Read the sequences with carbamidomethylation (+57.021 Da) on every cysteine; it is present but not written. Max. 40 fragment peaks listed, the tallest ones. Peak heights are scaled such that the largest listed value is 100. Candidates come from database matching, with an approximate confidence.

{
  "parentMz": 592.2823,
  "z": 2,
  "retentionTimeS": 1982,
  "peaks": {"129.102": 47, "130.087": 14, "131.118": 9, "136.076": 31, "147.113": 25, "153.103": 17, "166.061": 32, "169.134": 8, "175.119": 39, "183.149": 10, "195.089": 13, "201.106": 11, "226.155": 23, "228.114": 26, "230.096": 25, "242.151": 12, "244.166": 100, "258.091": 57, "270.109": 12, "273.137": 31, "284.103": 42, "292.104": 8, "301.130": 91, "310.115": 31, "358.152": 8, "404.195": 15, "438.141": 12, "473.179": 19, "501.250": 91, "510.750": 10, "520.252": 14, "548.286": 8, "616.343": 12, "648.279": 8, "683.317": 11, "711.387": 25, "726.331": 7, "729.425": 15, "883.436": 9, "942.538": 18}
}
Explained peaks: 147.113: y1 +K; 244.166: y2 +P; 404.195: y3 +C; 501.250: y4 +P; 711.387: y6 +PI; 883.436: y8 +GD; 510.750: y9++ +H; 301.130: b2 +YH; 358.152: b3 +G; 473.179: b4 +D; 683.317: b6 +PI; 129.102: y1-H2O; 130.087: y1-NH3; 226.155: y2-H2O; 273.137: a2; 195.089: internal HG; 230.096: internal PC-CO; 258.091: internal PC; 270.109: internal GDP; 310.115: internal HGD; 136.076: imm. Y
Best candidate: YHGDPIPCPK - 99%
Mods: only the fixed ones
Formula: C53H78N14O15S
Calculated mass: 1182.5492 Da
Precursor error: +0.7 ppm
Bonds covered: 8 of 9
Neutral mass: 1182.550 Da
Residues the ladder does not order: P5-I6

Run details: Digestion: trypsin. Instrument: Q Exactive (fragmentation by HCD).